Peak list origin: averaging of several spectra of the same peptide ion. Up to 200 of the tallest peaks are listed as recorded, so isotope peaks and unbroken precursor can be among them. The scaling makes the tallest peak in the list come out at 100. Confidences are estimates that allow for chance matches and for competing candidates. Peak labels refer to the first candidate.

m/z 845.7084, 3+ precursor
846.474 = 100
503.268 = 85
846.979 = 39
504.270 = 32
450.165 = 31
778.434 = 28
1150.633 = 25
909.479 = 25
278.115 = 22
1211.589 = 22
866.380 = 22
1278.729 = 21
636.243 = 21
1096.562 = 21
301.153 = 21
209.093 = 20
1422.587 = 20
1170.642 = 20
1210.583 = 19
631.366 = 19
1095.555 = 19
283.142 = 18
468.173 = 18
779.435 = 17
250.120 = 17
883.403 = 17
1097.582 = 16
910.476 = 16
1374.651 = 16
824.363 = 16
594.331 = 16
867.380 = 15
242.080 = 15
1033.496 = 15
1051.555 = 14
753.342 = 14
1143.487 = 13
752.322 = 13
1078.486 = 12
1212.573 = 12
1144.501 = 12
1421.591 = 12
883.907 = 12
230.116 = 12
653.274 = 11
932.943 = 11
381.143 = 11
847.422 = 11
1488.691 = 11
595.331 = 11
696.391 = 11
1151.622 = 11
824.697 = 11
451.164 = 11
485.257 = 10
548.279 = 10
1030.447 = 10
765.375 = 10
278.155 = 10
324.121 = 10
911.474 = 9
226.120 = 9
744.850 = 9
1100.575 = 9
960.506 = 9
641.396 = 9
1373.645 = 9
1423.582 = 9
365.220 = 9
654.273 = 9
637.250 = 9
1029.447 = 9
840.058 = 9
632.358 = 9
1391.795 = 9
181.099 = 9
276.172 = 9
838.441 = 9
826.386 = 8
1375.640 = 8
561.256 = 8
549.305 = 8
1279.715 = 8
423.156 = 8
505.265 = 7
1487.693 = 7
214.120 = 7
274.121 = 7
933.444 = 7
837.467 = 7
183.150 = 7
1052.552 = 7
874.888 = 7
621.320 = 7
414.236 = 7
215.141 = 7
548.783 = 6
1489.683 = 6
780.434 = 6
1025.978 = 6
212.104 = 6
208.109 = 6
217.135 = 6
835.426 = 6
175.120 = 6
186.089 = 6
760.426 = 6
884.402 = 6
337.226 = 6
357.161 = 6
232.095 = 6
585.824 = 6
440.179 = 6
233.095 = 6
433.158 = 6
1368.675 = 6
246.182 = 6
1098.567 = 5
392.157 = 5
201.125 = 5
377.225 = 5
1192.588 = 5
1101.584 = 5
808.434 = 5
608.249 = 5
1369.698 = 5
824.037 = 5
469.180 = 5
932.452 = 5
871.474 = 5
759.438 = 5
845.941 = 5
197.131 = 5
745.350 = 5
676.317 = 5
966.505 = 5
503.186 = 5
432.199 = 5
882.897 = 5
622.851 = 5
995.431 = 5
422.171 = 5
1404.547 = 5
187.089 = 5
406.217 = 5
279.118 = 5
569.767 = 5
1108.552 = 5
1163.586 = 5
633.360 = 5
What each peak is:
y2 +MK	278.155
y4 +GA	406.217
y5 +P	503.268
y6 +K	631.366
y7 +F	778.434
y8 +M	909.479
y9 +W	1095.555
y9^2	548.279
y10 +D	1210.583
y11 +Y	1373.645
y12 +N[+0.9840]	1488.691
y12^2	744.850
y13^2 +Y	826.386
y14^2 +N	883.403
y15^2 +V	932.943
y16^2 +W	1025.978
b2 +QP	226.120
y10-H2O	1192.588
y14-NH3^2	874.888
b2-H2O	208.109
b2-NH3	209.093
b3-NH3	324.121
b4-NH3	381.143
b5-NH3	468.173
b6-H2O	653.274
b7-NH3	753.342
b8-H2O	866.380
b9-H2O	1029.447
b9-NH3	1030.447
b12-H2O	1422.587
precursor-NH3^3	840.058
int(VN)	214.120
int(NY-CO)	250.120
int(SW)	274.121
int(FK)	276.172
int(NY)	278.115
int(MF)	279.118
int(PGAM)	357.161
int(DWM)	433.158
int(MFKP)	504.270
b5-NH3 isotope	469.180
int(MFKP) isotope	505.265
y9^2 isotope	548.783
b6-H2O isotope	654.273
y12^2 isotope	745.350
y7 isotope	779.435
y7 2nd isotope	780.434
b8-H2O isotope	867.380
y14^2 isotope	883.907
y14^2 2nd isotope	884.402
y8 isotope	910.476
y8 2nd isotope	911.474
y15^2 isotope	933.444
y9 isotope	1096.562
y9 2nd isotope	1097.582
y9 3rd isotope	1098.567
y10 isotope	1211.589
y10 2nd isotope	1212.573
b12-H2O isotope	1423.582
y12 isotope	1489.683
Ranking:
1) QPDGSWVNYN[+0.9840]YDWMFKPGAMK, good
Modifications: deamidation on N10 | Chemical formula: C117H159N27O33S2 | Theoretical neutral mass: 2534.1035 Da | Bonds covered: 15 of 20 | Organism: Escherichia coli

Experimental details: Taxon: Escherichia coli. Fragmentation technique: HCD.